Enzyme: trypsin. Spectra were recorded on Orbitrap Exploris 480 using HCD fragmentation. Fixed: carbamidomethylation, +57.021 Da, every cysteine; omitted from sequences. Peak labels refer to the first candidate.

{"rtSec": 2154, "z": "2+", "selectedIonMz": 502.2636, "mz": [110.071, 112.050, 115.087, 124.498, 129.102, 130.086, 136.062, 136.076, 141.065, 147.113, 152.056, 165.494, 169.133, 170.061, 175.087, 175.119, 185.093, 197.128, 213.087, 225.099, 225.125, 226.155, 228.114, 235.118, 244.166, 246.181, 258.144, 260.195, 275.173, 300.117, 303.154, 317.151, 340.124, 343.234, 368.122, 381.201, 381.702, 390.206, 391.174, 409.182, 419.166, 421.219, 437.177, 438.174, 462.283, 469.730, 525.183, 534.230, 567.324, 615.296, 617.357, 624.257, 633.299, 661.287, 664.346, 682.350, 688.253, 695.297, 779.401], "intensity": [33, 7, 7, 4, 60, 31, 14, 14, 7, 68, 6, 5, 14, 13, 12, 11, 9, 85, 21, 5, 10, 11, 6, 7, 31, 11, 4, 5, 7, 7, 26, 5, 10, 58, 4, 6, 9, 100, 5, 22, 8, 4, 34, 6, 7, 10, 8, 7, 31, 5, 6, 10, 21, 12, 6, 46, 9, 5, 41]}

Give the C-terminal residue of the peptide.
Lysine [K].

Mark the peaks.
147.11: y1
246.18: y2
343.23: y3
567.32: y5
682.35: y6
779.40: y7
390.21: y7 2+
225.13: b2
661.29: b6
129.10: y1-H2O
130.09: y1-NH3
462.28: y4-H2O
664.35: y6-H2O
381.20: y7-H2O 2+
197.13: a2
633.30: a6
185.09: int(PD-CO)
213.09: int(PD)
225.10: int(SH)
235.12: int(HP)
300.12: int(PDS)
340.12: int(DSH)
421.22: int(SHPV)
437.18: int(PDSH)
534.23: int(PDSHP)
110.07: imm(H)

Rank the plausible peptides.
1. [Gln->pyro-Glu]-QLPDSHPVK [high]